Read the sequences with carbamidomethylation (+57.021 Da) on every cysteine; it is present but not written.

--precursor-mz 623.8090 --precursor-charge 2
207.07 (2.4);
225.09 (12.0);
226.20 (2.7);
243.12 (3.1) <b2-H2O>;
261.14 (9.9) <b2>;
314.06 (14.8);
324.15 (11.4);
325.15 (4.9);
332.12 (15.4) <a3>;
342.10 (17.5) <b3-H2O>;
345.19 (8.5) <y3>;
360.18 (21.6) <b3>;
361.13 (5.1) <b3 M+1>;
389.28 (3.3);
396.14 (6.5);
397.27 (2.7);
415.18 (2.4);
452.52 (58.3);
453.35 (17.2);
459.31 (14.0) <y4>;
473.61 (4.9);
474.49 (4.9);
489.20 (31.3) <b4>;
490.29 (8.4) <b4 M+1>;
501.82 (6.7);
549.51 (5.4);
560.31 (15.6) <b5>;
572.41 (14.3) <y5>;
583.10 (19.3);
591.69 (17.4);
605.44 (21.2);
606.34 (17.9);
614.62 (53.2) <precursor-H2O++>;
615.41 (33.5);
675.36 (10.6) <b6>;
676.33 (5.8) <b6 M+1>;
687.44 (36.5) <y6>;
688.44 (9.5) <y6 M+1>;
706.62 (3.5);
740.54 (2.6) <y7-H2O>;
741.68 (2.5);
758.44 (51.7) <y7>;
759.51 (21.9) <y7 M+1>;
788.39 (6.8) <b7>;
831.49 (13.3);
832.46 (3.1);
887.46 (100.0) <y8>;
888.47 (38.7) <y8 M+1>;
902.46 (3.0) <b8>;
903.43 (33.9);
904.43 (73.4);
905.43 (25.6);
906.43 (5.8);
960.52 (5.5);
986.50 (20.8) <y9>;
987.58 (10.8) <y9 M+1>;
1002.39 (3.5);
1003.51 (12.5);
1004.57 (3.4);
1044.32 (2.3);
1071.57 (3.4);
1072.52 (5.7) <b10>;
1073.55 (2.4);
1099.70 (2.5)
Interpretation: [+26.0157]-M[+15.9949]SVEADINGLR
Certainty: 0.90
Modified residues: an acetaldehyde adduct on the N-terminus and oxidation on M1; Precursor error: +0.9 ppm; Cleavages seen: 8 of 10; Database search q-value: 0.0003; Observed mass: 1245.603 Da; Order not shown by the fragments: M1-S2, G9-L10

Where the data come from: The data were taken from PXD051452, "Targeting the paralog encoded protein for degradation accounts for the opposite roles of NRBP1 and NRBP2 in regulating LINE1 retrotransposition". Taxonomy: Homo sapiens. Cleaved with trypsin. Fragment m/z values are accurate only to about 0.5.